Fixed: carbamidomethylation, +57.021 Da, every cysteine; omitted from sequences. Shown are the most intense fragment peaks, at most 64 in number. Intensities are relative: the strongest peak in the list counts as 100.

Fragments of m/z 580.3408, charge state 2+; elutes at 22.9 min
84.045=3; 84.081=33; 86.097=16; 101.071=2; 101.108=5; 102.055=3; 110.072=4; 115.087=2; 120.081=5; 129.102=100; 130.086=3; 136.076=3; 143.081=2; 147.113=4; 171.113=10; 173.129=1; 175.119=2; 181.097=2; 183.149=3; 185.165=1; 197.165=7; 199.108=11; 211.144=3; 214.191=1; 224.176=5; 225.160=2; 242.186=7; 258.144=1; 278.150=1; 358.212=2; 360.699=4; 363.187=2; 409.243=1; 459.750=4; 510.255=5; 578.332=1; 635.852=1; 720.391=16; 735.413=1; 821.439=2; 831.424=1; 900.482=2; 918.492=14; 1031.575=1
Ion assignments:
- 129.10: y1-H2O
- 84.08: immonium K-NH3
- 720.39: y6
- 86.10: immonium L/I
- 918.49: y8
- 242.19: b2
- 510.26: y4
- 120.08: immonium F
- 101.11: a1
- 224.18: b2-H2O
- 147.11: y1
- 459.75: y8++
- 360.70: y6++
- 130.09: y1-NH3
- 84.05: immonium E-H2O
- 102.06: immonium E
- 225.16: b2-NH3
- 821.44: y7
- 363.19: y3
- 358.21: internal-PIF
- 900.48: y8-H2O
- 1031.58: y9
- 409.24: internal-LPTP
- 258.14: y2-H2O
- 214.19: a2
Rank 1: KLPTPIFSEK (prob. 99%)
Modified residues: none
Calculated monoisotopic mass: 1158.6649 Da
Precursor error: +1.9 ppm
Cleavages seen: 7 of 9
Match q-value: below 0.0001
Protein match: Putative exported protein (VSAL_I0032, B6ENY5)
Residues: 53-62
Species: Aliivibrio salmonicida
Residues the ladder does not order: P5-I6, S8-E9

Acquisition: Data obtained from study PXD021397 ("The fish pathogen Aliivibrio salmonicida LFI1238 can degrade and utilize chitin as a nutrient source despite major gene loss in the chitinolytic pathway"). The sample was taken from Aliivibrio salmonicida LFI1238. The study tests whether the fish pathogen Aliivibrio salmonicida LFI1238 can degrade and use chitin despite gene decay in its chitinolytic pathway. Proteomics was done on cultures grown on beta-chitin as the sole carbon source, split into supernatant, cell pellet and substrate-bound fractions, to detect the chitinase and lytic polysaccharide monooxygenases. Conditions of this sample: strain: LFI1238; medium: minimal medium with 1% beta-chitin as sole carbon source; time: mid-exponential phase. The proteins had been digested by trypsin. Measured on Q Exactive (HCD).